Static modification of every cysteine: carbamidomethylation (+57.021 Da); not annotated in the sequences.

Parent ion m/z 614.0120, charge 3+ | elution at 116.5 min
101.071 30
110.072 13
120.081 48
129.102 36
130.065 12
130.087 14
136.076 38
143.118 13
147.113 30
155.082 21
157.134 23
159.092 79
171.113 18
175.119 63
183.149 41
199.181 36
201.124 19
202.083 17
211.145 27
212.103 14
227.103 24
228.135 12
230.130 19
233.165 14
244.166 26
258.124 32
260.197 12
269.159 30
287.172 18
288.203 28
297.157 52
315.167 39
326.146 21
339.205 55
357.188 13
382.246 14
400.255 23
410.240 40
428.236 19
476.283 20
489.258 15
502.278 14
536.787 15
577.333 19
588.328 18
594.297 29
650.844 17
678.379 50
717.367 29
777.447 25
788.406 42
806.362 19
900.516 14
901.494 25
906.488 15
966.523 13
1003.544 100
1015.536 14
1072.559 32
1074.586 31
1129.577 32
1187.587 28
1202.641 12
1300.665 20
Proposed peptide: GGSIIPLQAPEVTTTLSR (prob. 99%)
Mods: none | Molecular formula: C80H138N22O27 | Calculated mass: 1839.0102 Da | Mass error: +2.2 ppm | Source protein: P-type domain-containing protein (DPMN_025947, A0A9D4LRZ4) | Residues: 821-838 | Neutral mass: 1839.014 Da | Stretches of unproven order: G1-S3, I5-L7, T15-S17
Fragment assignments:
Q immonium	101.071
y1	175.119
b3	202.083
y4-NH3^2	230.130
a4	287.172
b4-H2O	297.157
b4	315.167
int. PLQ	339.205
b5-H2O	410.240
y4	476.283
y9^2	502.278
y5	577.333
y6	678.379
y7	777.447
y8	906.488
y9	1003.544
y10	1074.586
y11	1202.641

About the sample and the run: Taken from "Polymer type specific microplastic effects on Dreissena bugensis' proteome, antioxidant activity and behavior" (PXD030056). Sampled organism(s): Dreissena rostriformis bugensis. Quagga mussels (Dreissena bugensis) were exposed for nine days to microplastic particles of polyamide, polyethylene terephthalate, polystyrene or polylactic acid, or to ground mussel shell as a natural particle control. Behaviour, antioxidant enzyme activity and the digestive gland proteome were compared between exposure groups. The sample: material: digestive gland. The digest was prepared with trypsin. What were the spectra measured on? Q Exactive HF-X.